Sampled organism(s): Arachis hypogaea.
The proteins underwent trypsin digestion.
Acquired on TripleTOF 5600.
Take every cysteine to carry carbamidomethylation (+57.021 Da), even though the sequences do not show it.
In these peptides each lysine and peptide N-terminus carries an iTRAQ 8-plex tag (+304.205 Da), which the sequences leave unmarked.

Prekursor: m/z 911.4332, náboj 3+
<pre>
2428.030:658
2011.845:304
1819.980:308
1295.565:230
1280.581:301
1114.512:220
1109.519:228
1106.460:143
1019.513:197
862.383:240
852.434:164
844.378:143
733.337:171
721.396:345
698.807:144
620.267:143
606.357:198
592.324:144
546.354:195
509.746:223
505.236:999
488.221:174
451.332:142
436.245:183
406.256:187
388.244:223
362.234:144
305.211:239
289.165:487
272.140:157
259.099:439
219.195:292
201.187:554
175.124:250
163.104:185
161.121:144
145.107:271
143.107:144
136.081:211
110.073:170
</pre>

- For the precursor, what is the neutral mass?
  First m/z − 1.00728, then × 3: 2731.278 Da.

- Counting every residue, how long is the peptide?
  Residues: 20.

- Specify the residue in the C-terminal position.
  It is arginine (R).

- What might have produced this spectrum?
  1) TLSDMQEIDDFDRELDSENR | 99%

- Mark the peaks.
  y2 at 289.165, tag ion at 305.211, b1 at 406.256, y4 at 505.236, y8^2+ at 509.746, y5 at 620.267, b4 at 721.396, y6 at 733.337, y7-18 at 844.378, b5 at 852.434, y7 at 862.383, b7 at 1109.519, b16^2+ at 1114.512, y10 at 1280.581, y16 at 2011.845

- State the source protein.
  Uncharacterized protein (Ahy_A04g020623, A0A445DIB1), residues 128 to 147.

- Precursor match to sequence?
  With a calculated m/z of 911.4256, the error comes to +8.3 ppm.

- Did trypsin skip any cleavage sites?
  1 found, after R13.